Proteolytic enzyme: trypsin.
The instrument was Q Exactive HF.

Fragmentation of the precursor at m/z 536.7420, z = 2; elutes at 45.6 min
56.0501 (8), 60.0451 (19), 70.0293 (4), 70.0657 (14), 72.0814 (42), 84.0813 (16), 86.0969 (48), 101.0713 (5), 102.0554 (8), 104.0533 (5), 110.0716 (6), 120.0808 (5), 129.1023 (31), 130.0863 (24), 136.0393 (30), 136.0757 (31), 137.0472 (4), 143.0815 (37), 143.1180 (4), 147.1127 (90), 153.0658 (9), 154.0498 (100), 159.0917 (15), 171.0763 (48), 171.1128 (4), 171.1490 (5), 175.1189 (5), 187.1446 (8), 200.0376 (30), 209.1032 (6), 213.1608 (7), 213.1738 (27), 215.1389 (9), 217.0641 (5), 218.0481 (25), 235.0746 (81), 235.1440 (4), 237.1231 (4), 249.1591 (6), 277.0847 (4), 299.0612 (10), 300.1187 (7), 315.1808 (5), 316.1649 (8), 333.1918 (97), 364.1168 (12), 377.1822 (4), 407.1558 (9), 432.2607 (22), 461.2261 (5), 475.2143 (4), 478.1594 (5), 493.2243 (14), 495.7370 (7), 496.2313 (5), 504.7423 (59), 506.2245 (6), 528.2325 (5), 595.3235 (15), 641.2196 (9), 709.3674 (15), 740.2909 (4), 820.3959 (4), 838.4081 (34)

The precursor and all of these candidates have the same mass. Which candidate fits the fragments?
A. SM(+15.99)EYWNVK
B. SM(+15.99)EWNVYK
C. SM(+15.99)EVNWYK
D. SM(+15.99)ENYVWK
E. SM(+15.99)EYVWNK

Select D (SM(+15.99)ENYVWK). Ion matches (b and y): 6 for A, 6 for B, 6 for C, 12 for D and 6 for E.

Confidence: 99%
Assignments: [(147.1127, "y1"), (333.1918, "y2"), (432.2607, "y3"), (595.3235, "y4"), (709.3674, "y5"), (838.4081, "y6"), (493.2243, "y7²⁺"), (235.0746, "b2"), (364.1168, "b3"), (478.1594, "b4"), (641.2196, "b5"), (740.2909, "b6"), (129.1023, "y1-H2O"), (130.0863, "y1-NH3"), (315.1808, "y2-H2O"), (316.1649, "y2-NH3"), (820.3959, "y6-H2O"), (461.2261, "y7-CH4SO²⁺"), (171.0763, "b2-CH4SO"), (217.0641, "b2-H2O"), (300.1187, "b3-CH4SO"), (60.0451, "a1"), (504.7423, "precursor-CH4SO²⁺"), (528.2325, "precursor-NH3²⁺"), (277.0847, "M(+15.99)E internal"), (377.1822, "NYV internal"), (407.1558, "ENY internal"), (506.2245, "ENYV internal"), (72.0814, "imm(V)"), (84.0813, "imm(K-NH3)"), (102.0554, "imm(E)"), (104.0533, "imm(M)"), (136.0757, "imm(Y)"), (159.0917, "imm(W)")]